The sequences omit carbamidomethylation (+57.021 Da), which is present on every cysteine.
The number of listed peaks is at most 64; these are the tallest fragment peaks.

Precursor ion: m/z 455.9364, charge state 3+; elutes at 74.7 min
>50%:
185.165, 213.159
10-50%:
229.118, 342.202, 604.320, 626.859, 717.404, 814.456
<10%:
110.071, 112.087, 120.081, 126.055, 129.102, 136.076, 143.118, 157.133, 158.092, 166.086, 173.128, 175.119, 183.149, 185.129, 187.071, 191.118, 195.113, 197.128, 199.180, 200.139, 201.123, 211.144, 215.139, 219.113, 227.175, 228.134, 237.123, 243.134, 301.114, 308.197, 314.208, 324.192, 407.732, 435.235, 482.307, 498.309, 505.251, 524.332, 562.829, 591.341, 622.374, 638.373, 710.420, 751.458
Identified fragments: 175.12 = y1, 498.31 = y8²⁺, 562.83 = y9²⁺, 591.34 = y10²⁺, 626.86 = y11²⁺, 185.13 = b2, 158.09 = y1-NH3, 524.33 = y4-NH3, 638.37 = y5-NH3, 751.46 = y6-NH3, 157.13 = a2, 112.09 = imm(R-NH3)
Putative peptide: LAGENILNPLRR (fairly confident)
Modifications: none
Calculated monoisotopic mass: 1364.7888 Da
Mass error: -1.1 ppm
Intensity explained: 10%
Bond coverage: 5 of 11
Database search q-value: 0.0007
Source protein: Epimerase family protein SDR39U1 (SDR39U1, Q17QH8)
Protein's organism: Bos taurus
Measured neutral mass: 1364.787 Da
Cleavage: one end was not made by the enzyme

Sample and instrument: The sample material stems from Bos taurus. Experimental condition: material: rod outer segment membranes. Protein cleavage by trypsin. Acquisition details: instrument Orbitrap Exploris 480, fragmentation HCD.